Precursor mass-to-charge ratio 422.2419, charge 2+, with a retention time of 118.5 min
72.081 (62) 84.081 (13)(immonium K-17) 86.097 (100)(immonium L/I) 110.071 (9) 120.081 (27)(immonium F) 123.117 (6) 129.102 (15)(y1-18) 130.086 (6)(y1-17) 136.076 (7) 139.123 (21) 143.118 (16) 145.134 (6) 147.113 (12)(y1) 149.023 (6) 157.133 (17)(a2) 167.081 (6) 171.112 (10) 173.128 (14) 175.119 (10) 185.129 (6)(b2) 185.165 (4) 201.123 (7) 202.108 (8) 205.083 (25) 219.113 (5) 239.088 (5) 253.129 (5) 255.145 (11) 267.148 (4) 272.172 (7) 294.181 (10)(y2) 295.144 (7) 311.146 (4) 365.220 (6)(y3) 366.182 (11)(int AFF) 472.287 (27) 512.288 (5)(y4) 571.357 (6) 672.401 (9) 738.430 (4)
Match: LAFFAFK (confidence 99%)
PTMs: none; Share of listed intensity explained: 42%; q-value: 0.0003; Source protein: MSP domain-containing protein (G4LVE3); Protein positions: 319-325; Species: Schistosoma mansoni

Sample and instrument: Material from Schistosoma mansoni was analysed. Sample conditions: material: male head; time: adult, 45 days after mouse infection; sex: male. Digestion enzyme: trypsin.